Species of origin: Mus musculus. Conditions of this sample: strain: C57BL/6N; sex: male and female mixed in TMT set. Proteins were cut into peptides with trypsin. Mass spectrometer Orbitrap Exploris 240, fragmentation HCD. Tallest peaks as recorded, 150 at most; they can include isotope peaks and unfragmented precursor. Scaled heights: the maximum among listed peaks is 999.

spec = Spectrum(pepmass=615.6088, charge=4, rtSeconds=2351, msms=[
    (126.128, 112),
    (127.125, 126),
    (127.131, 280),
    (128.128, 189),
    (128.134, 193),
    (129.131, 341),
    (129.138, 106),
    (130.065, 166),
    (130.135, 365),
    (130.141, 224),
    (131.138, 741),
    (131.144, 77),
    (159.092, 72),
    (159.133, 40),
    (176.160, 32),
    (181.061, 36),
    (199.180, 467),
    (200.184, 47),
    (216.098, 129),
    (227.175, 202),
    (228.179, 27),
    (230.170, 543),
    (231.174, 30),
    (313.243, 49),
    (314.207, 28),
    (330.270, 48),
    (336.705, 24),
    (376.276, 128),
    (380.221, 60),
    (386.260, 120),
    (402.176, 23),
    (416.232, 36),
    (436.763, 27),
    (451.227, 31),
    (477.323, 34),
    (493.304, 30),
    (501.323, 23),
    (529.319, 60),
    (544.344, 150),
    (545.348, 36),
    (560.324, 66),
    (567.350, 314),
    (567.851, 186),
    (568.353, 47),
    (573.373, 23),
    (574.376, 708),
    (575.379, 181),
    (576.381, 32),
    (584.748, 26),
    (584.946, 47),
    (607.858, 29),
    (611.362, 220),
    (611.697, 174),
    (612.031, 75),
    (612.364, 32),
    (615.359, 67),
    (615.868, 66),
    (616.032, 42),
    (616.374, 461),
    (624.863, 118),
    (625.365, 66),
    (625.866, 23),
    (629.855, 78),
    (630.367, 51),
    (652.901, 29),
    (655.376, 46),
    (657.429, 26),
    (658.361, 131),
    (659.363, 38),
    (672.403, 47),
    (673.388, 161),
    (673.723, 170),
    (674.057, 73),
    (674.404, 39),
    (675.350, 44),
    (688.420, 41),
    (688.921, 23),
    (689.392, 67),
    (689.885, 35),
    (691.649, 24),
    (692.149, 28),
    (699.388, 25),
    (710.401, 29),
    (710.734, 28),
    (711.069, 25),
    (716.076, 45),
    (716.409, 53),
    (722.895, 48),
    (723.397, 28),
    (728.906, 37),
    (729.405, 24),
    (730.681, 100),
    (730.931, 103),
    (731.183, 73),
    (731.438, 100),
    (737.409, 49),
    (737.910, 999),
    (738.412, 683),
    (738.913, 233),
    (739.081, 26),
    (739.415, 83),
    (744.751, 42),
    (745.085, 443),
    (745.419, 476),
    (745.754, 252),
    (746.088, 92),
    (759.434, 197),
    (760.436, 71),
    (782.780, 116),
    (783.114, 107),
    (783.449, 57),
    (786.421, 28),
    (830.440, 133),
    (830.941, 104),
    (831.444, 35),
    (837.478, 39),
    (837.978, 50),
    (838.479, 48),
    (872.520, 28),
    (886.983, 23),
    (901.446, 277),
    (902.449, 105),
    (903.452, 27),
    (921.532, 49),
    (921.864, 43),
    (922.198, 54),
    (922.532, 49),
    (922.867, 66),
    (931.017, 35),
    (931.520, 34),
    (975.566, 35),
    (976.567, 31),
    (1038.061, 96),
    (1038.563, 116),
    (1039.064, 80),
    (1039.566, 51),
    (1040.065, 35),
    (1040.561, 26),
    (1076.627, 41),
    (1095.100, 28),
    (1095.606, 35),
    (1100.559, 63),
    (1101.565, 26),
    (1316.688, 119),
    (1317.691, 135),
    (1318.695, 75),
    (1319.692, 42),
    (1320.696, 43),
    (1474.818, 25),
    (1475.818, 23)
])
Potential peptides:
  ILSQWK[+229.1629]PEDSK[+229.1629]DPTK[+229.1629], firm
Modified residues: a TMT 6/10/11-plex tag on K6, a TMT 6/10/11-plex tag on K11 and a TMT 6/10/11-plex tag on K15
Calculated mass: 2458.4040 Da
Mass error: +0.8 ppm
Intensity explained: 72%
Cleavages seen: 11 of 14
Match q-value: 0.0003
From protein: Kynurenine/alpha-aminoadipate aminotransferase, mitochondrial (Aadat, Q9WVM8)
Species: Mus musculus
Interpreted peaks:
reporter ion 126.128
reporter ion 127.125
reporter ion 127.131
reporter ion 128.128
reporter ion 128.134
reporter ion 129.131
reporter ion 129.138
reporter ion 130.135
reporter ion 130.141
reporter ion 131.138
reporter ion 131.144
imm(W) 159.092
a2 199.180
a2 M+1 200.184
int SQ 216.098
b2 227.175
b2 M+1 228.179
whole tag 230.170
whole tag M+1 231.174
b3 314.207
y1 376.276
int SQW 402.176
y2 477.323
b6^2+ 493.304
int WK[+229.1629] 544.344
int WK[+229.1629] M+1 545.348
int DSK[+229.1629] 560.324
y6^2+ 567.350
y6^2+ M+1 567.851
y6^2+ M+2 568.353
y3 574.376
y3 M+1 575.379
y3 M+2 576.381
y10^3+ 611.362
y10^3+ M+1 611.697
y10^3+ M+2 612.031
y10^3+ M+3 612.364
y7^2+ 624.863
y7^2+ M+1 625.365
y7^2+ M+2 625.866
int QWK[+229.1629] 672.403
y11^3+ 673.388
y11^3+ M+1 673.723
y11^3+ M+2 674.057
int DSK[+229.1629]D 675.350
int K[+229.1629]PED 699.388
y12^3+ 716.076
y12^3+ M+1 716.409
y9-H2O^2+ 728.906
y9-H2O^2+ M+1 729.405
y9^2+ 737.910
y9^2+ M+1 738.412
y9^2+ M+2 738.913
y9^2+ M+3 739.415
y13^3+ 745.085
y13^3+ M+1 745.419
y13^3+ M+2 745.754
y13^3+ M+3 746.088
int SQWK[+229.1629] 759.434
int SQWK[+229.1629] M+1 760.436
y14^3+ 782.780
y14^3+ M+1 783.114
y14^3+ M+2 783.449
int PEDSK[+229.1629] 786.421
int PEDSK[+229.1629]D 901.446
int PEDSK[+229.1629]D M+1 902.449
int PEDSK[+229.1629]D M+2 903.452
y9 1474.818
y9 M+1 1475.818